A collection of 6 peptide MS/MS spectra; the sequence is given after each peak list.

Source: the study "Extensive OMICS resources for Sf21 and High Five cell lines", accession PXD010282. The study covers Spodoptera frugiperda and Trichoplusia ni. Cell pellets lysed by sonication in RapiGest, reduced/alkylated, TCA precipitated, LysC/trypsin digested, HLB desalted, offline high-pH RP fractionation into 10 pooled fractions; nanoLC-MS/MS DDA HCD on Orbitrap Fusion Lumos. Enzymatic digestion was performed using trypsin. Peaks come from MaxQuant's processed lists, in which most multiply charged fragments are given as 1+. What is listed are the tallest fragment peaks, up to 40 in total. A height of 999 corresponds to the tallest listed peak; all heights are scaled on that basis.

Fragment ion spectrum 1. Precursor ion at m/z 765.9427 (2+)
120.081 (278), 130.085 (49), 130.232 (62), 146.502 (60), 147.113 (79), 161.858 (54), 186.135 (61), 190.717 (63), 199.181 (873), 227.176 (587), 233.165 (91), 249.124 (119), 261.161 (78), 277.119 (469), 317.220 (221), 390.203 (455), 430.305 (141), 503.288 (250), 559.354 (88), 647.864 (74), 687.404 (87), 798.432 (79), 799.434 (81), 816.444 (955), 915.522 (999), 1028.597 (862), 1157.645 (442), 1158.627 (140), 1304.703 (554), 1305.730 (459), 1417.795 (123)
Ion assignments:
- 120.081: imm(F)
- 130.085: y1-NH3
- 147.113: y1
- 199.181: a2
- 227.176: b2
- 233.165: LF-CO internal
- 249.124: FE-CO internal
- 261.161: LF internal
- 277.119: FE internal
- 317.220: y3
- 390.203: LFE internal
- 430.305: y4
- 503.288: b4
- 559.354: y5
- 687.404: y6
- 798.432: y7-H2O
- 799.434: y7-NH3
- 816.444: y7
- 915.522: y8
- 1028.597: y9
- 1157.645: y10
- 1304.703: y11
- 1417.795: y12
Interpretation: ILFELVEQELGIK (confidence 0.99)
Modified residues: none | Monoisotopic mass: 1529.8705 Da | Observed mass: 1529.871 Da

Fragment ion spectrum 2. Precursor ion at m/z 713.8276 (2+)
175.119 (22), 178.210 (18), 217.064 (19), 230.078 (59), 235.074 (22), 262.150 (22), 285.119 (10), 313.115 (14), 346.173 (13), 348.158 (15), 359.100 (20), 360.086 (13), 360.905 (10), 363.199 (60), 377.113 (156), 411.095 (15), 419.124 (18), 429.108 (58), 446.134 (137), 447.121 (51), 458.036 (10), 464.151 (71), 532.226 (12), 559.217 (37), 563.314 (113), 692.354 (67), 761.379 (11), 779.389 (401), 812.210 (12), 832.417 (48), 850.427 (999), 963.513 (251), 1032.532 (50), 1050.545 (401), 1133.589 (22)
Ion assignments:
- 175.119: y1
- 217.064: M[Oxidation]S-H2O internal
- 230.078: b2
- 235.074: M[Oxidation]S internal
- 262.150: y2
- 313.115: b3-CH4SO
- 346.173: y3-NH3
- 348.158: M[Oxidation]SI internal
- 359.100: b3-H2O
- 360.086: b3-NH3
- 363.199: y3
- 377.113: b3
- 446.134: b4-H2O
- 447.121: b4-NH3
- 464.151: b4
- 559.217: b5-H2O
- 563.314: y5
- 692.354: y6
- 761.379: y7-H2O
- 779.389: y7
- 832.417: y8-H2O
- 850.427: y8
- 963.513: y9
- 1032.532: y10-H2O
- 1050.545: y10
Interpretation: DNM[Oxidation]SIASESITSR (confidence 0.99)
Modified residues: oxidation on M3 | Monoisotopic mass: 1425.6406 Da | Observed mass: 1425.641 Da

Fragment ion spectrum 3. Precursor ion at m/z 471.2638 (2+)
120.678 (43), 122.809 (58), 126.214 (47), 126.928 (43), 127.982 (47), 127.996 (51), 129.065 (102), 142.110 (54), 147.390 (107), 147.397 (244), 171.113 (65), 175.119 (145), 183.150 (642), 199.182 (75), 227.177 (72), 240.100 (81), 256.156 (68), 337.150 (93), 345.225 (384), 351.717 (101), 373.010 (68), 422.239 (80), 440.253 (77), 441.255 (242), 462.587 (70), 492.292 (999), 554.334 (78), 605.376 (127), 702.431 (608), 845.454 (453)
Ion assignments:
- 171.113: GI internal
- 175.119: y1
- 240.100: b2
- 337.150: b3
- 345.225: y3
- 351.717: y6++
- 492.292: y4
- 605.376: y5
- 702.431: y6
Interpretation: [Gln->pyro-Glu]-QQPIFGIR (confidence 0.99)
Modified residues: cyclisation to pyroglutamate on the N-terminus | Monoisotopic mass: 940.5131 Da | Observed mass: 940.513 Da

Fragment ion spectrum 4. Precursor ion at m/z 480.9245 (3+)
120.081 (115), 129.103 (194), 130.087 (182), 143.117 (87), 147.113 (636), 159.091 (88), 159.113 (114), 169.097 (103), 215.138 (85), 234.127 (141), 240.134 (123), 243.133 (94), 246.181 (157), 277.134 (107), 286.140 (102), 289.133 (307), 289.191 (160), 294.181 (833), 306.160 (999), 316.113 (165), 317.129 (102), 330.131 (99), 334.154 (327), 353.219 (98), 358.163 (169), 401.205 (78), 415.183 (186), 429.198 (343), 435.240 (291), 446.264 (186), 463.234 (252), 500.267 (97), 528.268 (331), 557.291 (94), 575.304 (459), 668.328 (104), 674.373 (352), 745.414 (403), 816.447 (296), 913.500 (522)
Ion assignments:
- 129.103: y1-H2O
- 130.087: y1-NH3
- 147.113: y1
- 169.097: PA internal
- 215.138: a2
- 240.134: PAA internal
- 243.133: b2
- 246.181: y2
- 286.140: DAV internal
- 316.113: EDA internal
- 330.131: EAE internal
- 358.163: b3
- 401.205: a4
- 415.183: EDAV internal
- 429.198: b4
- 446.264: y4
- 528.268: b5
- 557.291: y5-H2O
- 575.304: y5
- 674.373: y6
- 745.414: y7
- 816.447: y8
- 913.500: y9
Interpretation: IEDAVPAAVEAEVK (confidence 0.99)
Modified residues: none | Monoisotopic mass: 1439.7508 Da | Observed mass: 1439.752 Da

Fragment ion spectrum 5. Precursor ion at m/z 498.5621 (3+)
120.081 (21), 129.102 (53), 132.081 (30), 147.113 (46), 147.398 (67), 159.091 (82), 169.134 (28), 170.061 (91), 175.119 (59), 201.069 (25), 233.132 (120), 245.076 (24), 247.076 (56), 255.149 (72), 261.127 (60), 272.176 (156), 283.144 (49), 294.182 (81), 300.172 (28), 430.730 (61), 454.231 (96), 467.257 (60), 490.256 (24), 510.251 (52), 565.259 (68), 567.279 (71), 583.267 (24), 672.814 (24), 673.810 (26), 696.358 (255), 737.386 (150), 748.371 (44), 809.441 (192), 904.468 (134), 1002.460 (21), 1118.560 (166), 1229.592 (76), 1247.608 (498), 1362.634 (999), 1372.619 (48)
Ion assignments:
- 175.119: y1
- 245.076: DE internal
- 247.076: b2
- 510.251: y8++
- 672.814: y11-H2O++
- 748.371: y6
- 904.468: y7
- 1002.460: y8-NH3
- 1118.560: y9
- 1229.592: y10-H2O
- 1247.608: y10
- 1362.634: y11
Interpretation: MDEVDRLAEMER (confidence 0.99)
Modified residues: none | Monoisotopic mass: 1492.6650 Da | Observed mass: 1492.664 Da

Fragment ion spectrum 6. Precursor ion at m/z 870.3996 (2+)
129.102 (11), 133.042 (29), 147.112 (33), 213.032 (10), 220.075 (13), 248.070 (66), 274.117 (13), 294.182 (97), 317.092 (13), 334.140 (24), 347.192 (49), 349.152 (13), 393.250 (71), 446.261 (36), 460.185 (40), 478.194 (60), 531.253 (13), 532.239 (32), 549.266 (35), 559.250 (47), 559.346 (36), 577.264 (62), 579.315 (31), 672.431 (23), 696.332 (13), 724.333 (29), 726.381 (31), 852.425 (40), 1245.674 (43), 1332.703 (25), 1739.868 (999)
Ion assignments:
- 129.102: y1-H2O
- 133.042: imm(C(cam))
- 147.112: y1
- 220.075: a2
- 248.070: b2
- 347.192: y3
- 446.261: y4
- 559.346: y5
- 672.431: y6
- 1245.674: y12
- 1332.703: y13
Interpretation: SC[Carbamidomethyl]C[Carbamidomethyl]SGSSNEVLLVAEK (confidence 0.99)
Modified residues: carbamidomethylation on C2 and carbamidomethylation on C3 | Monoisotopic mass: 1738.7866 Da | Observed mass: 1738.785 Da